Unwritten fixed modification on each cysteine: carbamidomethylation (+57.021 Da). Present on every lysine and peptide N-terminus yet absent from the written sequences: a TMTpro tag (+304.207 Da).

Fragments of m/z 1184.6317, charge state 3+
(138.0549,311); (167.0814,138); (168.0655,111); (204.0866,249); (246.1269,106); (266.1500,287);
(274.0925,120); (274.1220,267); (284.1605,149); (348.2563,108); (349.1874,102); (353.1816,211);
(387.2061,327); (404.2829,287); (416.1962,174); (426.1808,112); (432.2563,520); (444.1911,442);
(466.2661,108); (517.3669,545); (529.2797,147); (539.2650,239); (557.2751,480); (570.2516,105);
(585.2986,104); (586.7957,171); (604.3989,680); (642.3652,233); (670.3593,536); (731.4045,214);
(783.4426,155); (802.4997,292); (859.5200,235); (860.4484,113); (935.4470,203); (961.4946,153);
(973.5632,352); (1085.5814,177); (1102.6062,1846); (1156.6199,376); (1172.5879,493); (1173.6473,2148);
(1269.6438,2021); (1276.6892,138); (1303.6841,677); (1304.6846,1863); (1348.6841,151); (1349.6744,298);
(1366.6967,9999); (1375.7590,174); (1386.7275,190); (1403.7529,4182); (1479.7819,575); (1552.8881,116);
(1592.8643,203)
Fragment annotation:
y4	432.2563
y7 +AID	731.4045
y8 +E	860.4484
y9 +T	961.4946
y11 +PN	1172.5879
y11(2+)	586.7957
y12 +P	1269.6438
y13 +P	1366.6967
y14 +I	1479.7819
y15 +L	1592.8643
b1 +V	404.2829
b2 +I	517.3669
b3 +S	604.3989
b5 +PT	802.4997
b6 +G	859.5200
b7 +N	973.5632
b8 +E	1102.6062
b9 +A	1173.6473
b10 +M	1304.6846
b11 +V	1403.7529
y13-H2O	1348.6841
y13-NH3	1349.6744
b8-NH3	1085.5814
b9-NH3	1156.6199
b11-NH3	1386.7275
a10	1276.6892
a11	1375.7590
internal CL-CO	246.1269
internal VPS-H2O	266.1500
internal CL	274.1220
internal VPS	284.1605
internal CLL	387.2061
internal PSVC	444.1911
internal PSVCL	557.2751
internal PTGNEA	570.2516
internal PSVCLL	670.3593
Leading candidate: VISPTGNEAMVPSVCLLIPPPNTEAIDVASR
Conf.: very strong
Also possible: n/a
Modified residues: only the fixed ones; Mass error: +0.9 ppm; Matched intensity: 90%; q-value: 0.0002; From protein: Microtubule-actin cross-linking factor 1 (Macf1, D3ZHV2); Position in protein: 905-935; Species: Rattus norvegicus; Order not shown by the fragments: P4-T5, P12-L16, P21-N22, A25-D27, V28-R31

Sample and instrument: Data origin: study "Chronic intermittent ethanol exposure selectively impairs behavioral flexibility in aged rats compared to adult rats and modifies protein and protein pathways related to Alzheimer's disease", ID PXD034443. Species: Rattus norvegicus. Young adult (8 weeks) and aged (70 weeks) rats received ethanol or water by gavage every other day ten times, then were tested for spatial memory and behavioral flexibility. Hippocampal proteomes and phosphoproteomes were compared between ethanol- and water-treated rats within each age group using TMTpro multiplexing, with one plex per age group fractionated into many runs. enzyme=trypsin. Mass spectrometer: Q Exactive HF.